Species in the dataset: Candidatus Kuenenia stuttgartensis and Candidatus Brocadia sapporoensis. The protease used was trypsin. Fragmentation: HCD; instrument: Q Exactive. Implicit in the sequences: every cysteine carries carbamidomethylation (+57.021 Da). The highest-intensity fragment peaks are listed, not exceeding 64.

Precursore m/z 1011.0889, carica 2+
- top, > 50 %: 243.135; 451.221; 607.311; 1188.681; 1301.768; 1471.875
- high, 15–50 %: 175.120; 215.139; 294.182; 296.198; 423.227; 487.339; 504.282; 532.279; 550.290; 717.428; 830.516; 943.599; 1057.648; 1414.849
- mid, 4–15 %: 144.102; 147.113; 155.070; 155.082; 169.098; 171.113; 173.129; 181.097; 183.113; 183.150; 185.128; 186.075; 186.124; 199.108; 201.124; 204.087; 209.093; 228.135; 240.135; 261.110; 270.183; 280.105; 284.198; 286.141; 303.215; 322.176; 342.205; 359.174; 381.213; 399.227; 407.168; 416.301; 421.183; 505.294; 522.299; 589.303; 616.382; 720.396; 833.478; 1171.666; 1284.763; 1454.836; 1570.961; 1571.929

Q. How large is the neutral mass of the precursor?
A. Subtract 1.00728 from the m/z and multiply the result by 2: 2020.163 Da.

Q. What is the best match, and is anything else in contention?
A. (-17.03)-QPLEVGLIMNILTEAIKR
P(correct): 90%

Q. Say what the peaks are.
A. int(GL) = 171.11, y1 = 175.12, a2 = 181.10, int(AI) = 185.13, b2 = 209.09, int(LT) = 215.14, int(NI) = 228.14, int(LE) = 243.14, int(VGL) = 270.18, int(GLI) = 284.20, int(EVG) = 286.14, a3 = 294.18, y2 = 303.22, b3 = 322.18, int(LEV) = 342.21, int(IMN) = 359.17, int(LEVG) = 399.23, y3 = 416.30, a4 = 423.23, b4 = 451.22, y4 = 487.34, b5-H2O = 532.28, b5 = 550.29, b6-H2O = 589.30, b6 = 607.31, y5 = 616.38, y6 = 717.43, b7 = 720.40, y7 = 830.52, b8 = 833.48, y8 = 943.60, y9 = 1057.65, y10-NH3 = 1171.67, y10 = 1188.68, y11 = 1301.77, y12 = 1414.85, y13-NH3 = 1454.84, y13 = 1471.88